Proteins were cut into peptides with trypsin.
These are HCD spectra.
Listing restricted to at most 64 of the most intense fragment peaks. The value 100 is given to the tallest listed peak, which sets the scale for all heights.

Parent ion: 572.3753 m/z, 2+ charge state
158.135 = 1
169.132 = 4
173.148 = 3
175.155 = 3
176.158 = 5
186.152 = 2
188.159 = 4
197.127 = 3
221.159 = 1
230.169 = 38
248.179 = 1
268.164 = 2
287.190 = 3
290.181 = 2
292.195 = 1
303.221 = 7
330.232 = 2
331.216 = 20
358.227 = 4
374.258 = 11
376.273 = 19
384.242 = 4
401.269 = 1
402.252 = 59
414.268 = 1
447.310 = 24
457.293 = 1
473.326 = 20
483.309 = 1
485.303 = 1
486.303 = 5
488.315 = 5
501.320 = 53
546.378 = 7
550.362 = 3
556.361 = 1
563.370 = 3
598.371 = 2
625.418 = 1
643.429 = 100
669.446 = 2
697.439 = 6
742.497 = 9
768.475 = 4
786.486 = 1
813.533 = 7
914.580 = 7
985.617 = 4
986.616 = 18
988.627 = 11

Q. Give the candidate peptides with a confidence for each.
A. {"[TMT6plex]-TAVPVAK[TMT6plex]": 0.99}

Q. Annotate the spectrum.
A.
- int(VP-CO), 169.132
- int(VP), 197.127
- intact tag, 230.169
- int(AVP), 268.164
- a1, 303.221
- b1, 331.216
- a2, 374.258
- y1, 376.273
- b2-H2O, 384.242
- b2, 402.252
- y2, 447.310
- a3, 473.326
- b3-H2O, 483.309
- b3, 501.320
- y3, 546.378
- prec-H2O++, 563.370
- b4, 598.371
- y4-H2O, 625.418
- y4, 643.429
- a5, 669.446
- b5, 697.439
- y5, 742.497
- b6, 768.475
- y6, 813.533

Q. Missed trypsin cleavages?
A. No missed sites.

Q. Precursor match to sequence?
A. The calculated value is m/z 572.3787, and the resulting error is -6.0 ppm.

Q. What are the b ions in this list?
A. b1, b2, b3, b4, b5 and b6.

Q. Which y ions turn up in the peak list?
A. y1, y2, y3, y4, y5 and y6.